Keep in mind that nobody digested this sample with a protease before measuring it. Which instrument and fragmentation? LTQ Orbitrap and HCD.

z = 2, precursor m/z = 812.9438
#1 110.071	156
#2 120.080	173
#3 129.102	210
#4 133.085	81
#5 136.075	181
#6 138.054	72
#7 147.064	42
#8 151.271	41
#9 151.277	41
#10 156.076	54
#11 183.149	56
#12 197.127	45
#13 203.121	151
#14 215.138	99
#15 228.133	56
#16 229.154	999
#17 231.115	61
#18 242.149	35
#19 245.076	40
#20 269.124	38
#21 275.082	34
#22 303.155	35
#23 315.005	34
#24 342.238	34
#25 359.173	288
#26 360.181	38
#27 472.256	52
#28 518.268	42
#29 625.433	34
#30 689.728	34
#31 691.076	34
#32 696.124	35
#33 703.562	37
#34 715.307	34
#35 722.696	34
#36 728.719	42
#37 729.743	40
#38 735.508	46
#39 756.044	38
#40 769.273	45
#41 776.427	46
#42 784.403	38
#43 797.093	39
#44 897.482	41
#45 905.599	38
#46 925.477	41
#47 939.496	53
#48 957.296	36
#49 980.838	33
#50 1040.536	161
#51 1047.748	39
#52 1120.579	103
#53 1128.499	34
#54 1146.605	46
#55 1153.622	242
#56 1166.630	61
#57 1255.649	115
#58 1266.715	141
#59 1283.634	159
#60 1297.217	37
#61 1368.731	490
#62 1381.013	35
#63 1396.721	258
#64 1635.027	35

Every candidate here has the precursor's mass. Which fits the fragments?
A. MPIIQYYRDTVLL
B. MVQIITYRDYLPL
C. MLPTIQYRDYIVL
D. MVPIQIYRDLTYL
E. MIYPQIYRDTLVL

Chosen: B (MVQIITYRDYLPL). Ion types: b and y; matched: 0 for A, 13 for B, 0 for C, 2 for D and 0 for E.

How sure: high, 99%
Annotated peaks:
ion	m/z
immonium Y	136.075
internal IT-H2O	197.127
a2	203.121
internal IT	215.138
internal VQ	228.133
y2	229.154
b2	231.115
internal QI	242.149
y3	342.238
b3	359.173
b4	472.256
y6	776.427
y7	939.496
y8	1040.536
b9	1120.579
y9	1153.622
a10	1255.649
y10	1266.715
b10	1283.634
a11	1368.731
b11	1396.721